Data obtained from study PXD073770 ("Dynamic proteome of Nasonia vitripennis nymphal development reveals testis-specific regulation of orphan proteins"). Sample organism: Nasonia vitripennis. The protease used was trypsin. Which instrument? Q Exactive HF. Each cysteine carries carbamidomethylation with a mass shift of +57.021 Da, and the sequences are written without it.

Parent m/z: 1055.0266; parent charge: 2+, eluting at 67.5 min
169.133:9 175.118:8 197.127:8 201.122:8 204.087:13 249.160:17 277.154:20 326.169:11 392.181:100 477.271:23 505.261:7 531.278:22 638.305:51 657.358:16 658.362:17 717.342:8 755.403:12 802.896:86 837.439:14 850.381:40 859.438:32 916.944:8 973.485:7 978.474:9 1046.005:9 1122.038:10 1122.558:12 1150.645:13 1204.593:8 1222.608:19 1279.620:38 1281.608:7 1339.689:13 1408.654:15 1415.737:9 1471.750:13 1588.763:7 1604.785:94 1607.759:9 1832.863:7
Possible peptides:
- YLDIPVEGPFKPDHYRY (firm)
Calculated mass: 2108.0367 Da
Matched intensity: 77%
Bonds covered: 10 of 16
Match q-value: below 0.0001
From protein: Adenosylhomocysteinase (A0A7M6UV94)
Organism: Nasonia vitripennis
Fragment ions: {"392.18": "b_3", "1604.79": "y_13", "802.90": "y_13++", "638.31": "y_4", "850.38": "y_6", "1279.62": "y_10", "859.44": "y_14++", "477.27": "a_4", "277.15": "b_2", "1222.61": "y_9", "249.16": "a_2", "1408.65": "y_11", "1471.75": "b_13", "1339.69": "b_12-NH3", "326.17": "internal-DIP", "1046.01": "parent-H2O++", "978.47": "y_7", "169.13": "internal-PV-CO", "916.94": "y_15++", "197.13": "internal-PV", "1204.59": "y_9-H2O", "505.26": "b_4", "973.49": "y_16++", "1832.86": "y_15"}